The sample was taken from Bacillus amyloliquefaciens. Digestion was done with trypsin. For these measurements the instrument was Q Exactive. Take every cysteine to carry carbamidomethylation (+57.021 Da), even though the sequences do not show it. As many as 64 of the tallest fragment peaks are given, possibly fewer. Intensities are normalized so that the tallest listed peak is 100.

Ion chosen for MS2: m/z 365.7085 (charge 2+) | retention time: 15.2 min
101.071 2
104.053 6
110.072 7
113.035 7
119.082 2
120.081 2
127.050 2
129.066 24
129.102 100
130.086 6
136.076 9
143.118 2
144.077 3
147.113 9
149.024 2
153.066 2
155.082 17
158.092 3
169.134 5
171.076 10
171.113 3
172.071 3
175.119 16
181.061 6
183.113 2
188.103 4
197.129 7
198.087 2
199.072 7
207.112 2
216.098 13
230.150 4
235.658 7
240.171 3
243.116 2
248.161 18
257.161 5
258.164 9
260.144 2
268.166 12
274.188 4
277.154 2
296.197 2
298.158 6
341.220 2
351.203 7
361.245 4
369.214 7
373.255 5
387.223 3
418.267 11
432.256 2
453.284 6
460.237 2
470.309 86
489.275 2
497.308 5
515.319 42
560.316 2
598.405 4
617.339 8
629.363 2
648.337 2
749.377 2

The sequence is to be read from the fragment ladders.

Charge 2+ and m/z 365.7085 put the neutral mass of the precursor at 729.402 Da.

Series: y; read from: C-terminus; start: water plus a proton (19.018):
y1 147.113: +128.095 = K
y2 248.161: +101.048 = T
y3 361.245: +113.084 = L/I
y4 418.267: +57.022 = G
y5 515.319: +97.052 = P
y6 629.363: +114.044 = N
Going from the last y ion to the whole peptide (MH+): 101.05 = T

Calculated mass 729.402 Da; matched peptide TNPGLTK. Caveat: nothing in these steps tells L from I.

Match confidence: 99%
Peaks accounted for:
129.102  y1-H2O
515.319  y5
248.161  y2
216.098  b2
268.166  int(PGL)
418.267  y4
147.113  y1
258.164  y5++
199.072  b2-NH3
369.214  int(PGLT)
130.086  y1-NH3
497.308  y5-H2O
230.150  y2-H2O
361.245  y3
188.103  a2
198.087  b2-H2O
629.363  y6